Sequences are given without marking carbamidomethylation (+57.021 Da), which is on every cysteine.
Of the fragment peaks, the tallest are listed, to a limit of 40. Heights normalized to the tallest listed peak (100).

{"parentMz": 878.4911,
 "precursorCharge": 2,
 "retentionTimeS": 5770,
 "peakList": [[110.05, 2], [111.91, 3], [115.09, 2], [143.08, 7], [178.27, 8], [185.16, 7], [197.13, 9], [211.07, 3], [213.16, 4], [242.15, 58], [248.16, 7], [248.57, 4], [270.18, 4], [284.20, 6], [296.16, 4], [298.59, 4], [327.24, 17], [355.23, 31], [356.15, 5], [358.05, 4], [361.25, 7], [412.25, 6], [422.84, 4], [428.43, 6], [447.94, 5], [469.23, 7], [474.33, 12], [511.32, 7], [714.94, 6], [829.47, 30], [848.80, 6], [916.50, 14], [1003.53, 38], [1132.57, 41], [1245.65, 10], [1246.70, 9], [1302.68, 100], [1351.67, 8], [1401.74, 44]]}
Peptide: AAVIVGLESSPEELITK - very high, 99%
Modified residues: none
Monoisotopic mass: 1754.9666 Da
Matched intensity: 82%
Cleavages seen: 12 of 16
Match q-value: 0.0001
Termini: one end was not made by the enzyme
Explained peaks: 115.09 a2, 143.08 b2, 185.16 internal VI-CO, 213.16 internal VI, 242.15 b3, 248.16 y2, 284.20 internal AVI, 327.24 a4, 355.23 b4, 356.15 internal PEE, 361.25 y3, 469.23 internal PEEL, 474.33 y4, 511.32 b6, 829.47 y7, 916.50 y8, 1003.53 y9, 1132.57 y10, 1245.65 y11, 1302.68 y12, 1401.74 y13

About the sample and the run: Taxonomy: Staphylococcus aureus. Digestion enzyme: trypsin. Instrument | Orbitrap Fusion Lumos.